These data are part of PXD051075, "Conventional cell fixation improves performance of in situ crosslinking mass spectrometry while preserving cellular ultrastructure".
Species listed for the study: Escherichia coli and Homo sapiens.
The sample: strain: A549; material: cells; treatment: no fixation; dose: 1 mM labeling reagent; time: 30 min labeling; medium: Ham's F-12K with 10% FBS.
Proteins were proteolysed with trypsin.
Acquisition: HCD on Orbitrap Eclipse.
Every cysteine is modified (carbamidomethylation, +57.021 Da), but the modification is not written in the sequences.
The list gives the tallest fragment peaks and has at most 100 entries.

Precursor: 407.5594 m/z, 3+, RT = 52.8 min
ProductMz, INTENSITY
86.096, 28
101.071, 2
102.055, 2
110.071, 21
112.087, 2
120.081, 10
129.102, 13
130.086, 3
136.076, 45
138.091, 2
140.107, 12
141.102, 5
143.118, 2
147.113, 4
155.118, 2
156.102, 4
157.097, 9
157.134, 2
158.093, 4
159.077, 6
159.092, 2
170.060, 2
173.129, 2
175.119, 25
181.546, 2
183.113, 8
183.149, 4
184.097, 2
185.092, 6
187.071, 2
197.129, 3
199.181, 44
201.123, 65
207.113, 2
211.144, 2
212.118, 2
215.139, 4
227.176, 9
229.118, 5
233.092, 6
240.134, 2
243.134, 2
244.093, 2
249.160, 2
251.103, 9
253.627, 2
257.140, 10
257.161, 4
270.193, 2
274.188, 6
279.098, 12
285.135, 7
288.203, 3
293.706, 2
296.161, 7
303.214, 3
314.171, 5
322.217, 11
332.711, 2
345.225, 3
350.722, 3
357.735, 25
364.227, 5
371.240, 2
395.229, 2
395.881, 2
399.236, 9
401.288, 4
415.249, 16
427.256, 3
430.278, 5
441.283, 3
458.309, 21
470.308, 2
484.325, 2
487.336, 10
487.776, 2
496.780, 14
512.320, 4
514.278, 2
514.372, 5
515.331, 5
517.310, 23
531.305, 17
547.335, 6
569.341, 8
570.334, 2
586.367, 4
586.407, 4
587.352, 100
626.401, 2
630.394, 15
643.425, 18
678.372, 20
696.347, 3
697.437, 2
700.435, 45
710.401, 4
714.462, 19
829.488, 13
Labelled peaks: 147.113 -> y1 +K; 303.214 -> y2 +R; 487.336 -> y3 +K[+56.0262]; 586.407 -> y4 +V; 293.706 -> y4²⁺; 643.425 -> y5 +G; 322.217 -> y5²⁺; 714.462 -> y6 +A; 357.735 -> y6²⁺; 829.488 -> y7 +D; 415.249 -> y7²⁺; 496.780 -> y8²⁺ +Y; 229.118 -> b2 +DL; 129.102 -> y1-H2O; 130.086 -> y1-NH3; 470.308 -> y3-NH3; 626.401 -> y5-NH3; 697.437 -> y6-NH3; 487.776 -> y8-H2O²⁺; 201.123 -> a2; 244.093 -> int DAG; 86.096 -> imm. L/I; 112.087 -> imm. R-NH3; 136.076 -> imm. Y
Candidate: DLYDAGVK[+56.0262]RK (90%)
Formula: C54H89N15O17
Share of listed intensity explained: 34%
Bonds covered: 8 of 9
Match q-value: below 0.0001
Residues the ladder does not order: D1-L2